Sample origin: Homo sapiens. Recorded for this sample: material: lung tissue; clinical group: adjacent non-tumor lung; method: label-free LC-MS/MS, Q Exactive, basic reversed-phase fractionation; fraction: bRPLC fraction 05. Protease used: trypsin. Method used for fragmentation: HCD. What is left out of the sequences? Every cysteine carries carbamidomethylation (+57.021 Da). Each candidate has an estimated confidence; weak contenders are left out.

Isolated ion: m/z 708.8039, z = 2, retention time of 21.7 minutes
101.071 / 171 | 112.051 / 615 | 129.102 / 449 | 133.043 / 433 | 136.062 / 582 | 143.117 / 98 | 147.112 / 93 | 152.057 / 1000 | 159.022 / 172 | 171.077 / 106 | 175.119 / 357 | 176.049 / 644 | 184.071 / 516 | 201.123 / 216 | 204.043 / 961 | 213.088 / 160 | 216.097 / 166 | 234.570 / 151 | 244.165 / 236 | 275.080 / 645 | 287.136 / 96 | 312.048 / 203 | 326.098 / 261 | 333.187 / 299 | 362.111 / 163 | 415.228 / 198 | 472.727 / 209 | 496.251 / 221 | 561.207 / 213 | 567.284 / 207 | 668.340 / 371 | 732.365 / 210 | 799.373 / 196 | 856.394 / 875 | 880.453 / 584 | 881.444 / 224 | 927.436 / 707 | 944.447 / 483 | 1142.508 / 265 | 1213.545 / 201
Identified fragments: 175.119 -> y(1); 333.187 -> y(3); 496.251 -> y(4); 567.284 -> y(5); 668.340 -> y(6); 799.373 -> y(7); 856.394 -> y(8); 927.436 -> y(9); 1142.508 -> y(11); 1213.545 -> y(12); 204.043 -> b(1); 275.080 -> b(2); 362.111 -> b(3); 561.207 -> b(5); 176.049 -> a(1); 216.097 -> internal-SQ; 287.136 -> internal-ASQ; 101.071 -> immonium Q; 133.043 -> immonium C(cam)
First choice: [Carbamyl]-CASQAGMTAYGTR
Estimated confidence: secure, 99%
PTMs: carbamylation on the N-terminus
Monoisotopic mass: 1415.5922 Da
Error: +0.8 ppm
Protein match: Calponin-3 (CNN3, Q15417)
Organism: Homo sapiens